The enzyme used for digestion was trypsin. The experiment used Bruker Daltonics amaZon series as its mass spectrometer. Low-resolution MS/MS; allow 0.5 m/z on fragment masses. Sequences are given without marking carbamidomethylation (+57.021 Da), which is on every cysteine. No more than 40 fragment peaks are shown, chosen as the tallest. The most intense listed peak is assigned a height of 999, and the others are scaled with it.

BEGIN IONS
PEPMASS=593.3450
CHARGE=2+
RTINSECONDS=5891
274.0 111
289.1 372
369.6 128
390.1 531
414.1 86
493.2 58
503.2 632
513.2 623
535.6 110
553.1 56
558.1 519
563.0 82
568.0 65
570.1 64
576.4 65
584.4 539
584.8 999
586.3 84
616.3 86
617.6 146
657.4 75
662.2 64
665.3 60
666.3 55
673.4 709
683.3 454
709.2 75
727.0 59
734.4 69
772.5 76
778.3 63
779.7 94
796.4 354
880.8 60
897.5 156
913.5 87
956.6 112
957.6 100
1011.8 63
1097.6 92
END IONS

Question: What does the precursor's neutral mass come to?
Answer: The expression (m/z − 1.00728) × 2 evaluates to 1184.675 Da.

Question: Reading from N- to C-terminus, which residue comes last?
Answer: Residue: arginine (R).

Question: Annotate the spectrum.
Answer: 289.1 y2 +NR; 390.1 y3 +T; 503.2 y4 +L; 616.3 y5 +I; 673.4 y6 +G; 772.5 y7 +V; 414.1 b4; 513.2 b5 +V; 683.3 b7 +GI; 796.4 b8 +L; 897.5 b9 +T; 553.1 b6-17; 665.3 b7-18; 778.3 b8-18; 584.8 p-18(2+)

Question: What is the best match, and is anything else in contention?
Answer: GDQLVGILTNR
Chance of being right: 99%
Could also be: none

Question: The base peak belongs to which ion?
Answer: What appears at m/z 584.8 is p-18(2+), namely the whole peptide after loss of water.

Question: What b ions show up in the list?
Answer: b4, b5, b7, b8 and b9.

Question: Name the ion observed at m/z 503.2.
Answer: For m/z 503.2, the assignment is y4: the last 4 residues (LTNR), charge 1+.

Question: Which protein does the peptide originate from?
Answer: Inosine-5'-monophosphate dehydrogenase (guaB, S7VEW6), residues 127 to 137.